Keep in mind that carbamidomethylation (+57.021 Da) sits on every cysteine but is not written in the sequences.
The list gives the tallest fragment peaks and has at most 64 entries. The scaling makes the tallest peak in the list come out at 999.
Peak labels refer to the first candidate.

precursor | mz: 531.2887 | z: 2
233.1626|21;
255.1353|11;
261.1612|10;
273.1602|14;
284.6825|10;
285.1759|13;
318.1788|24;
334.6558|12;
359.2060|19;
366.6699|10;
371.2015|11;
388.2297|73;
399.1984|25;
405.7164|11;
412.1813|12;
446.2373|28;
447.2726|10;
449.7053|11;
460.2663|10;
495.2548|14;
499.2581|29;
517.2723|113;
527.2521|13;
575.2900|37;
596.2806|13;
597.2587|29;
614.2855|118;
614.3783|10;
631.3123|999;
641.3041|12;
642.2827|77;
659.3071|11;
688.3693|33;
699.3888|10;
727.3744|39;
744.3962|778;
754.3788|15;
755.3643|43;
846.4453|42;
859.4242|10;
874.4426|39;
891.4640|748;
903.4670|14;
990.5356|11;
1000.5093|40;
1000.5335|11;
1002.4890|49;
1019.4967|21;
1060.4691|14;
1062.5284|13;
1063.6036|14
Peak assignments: {"388.2297": "y3 +NVR", "517.2723": "y4 +E", "631.3123": "y5 +N", "744.3962": "y6 +I", "891.4640": "y7 +F", "446.2373": "y7++", "990.5356": "y8 +V", "318.1788": "b3 +AVF", "371.2015": "y3-NH3", "499.2581": "y4-H2O", "614.2855": "y5-NH3", "727.3744": "y6-NH3", "874.4426": "y7-NH3", "233.1626": "internal-FI-CO", "261.1612": "internal-FI"}
Top hit: AVFINENVR
Confidence: confident
Formula: C47H76N14O14
Calculated mass: 1060.5665 Da
Explained intensity: 81%
Backbone bonds with an ion: 6 of 8
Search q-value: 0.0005
From protein: Glutamyl endopeptidase (sspA, P0C1U8)
Position in protein: 263-271
Protein's organism: Staphylococcus aureus
Measured neutral mass: 1060.563 Da
Specificity: one end was not made by the enzyme
Stretches of unproven order: N7-R9

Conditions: The material is from Rattus norvegicus. Recorded for this sample: material: mesenteric artery; extract: anti-acetylated tubulin immunoprecipitation, trypsin and Glu-C digest. The digesting enzyme was trypsin. Spectrometer: timsTOF Pro. Fragments with a clear isotope pattern were recalculated as singly charged ions.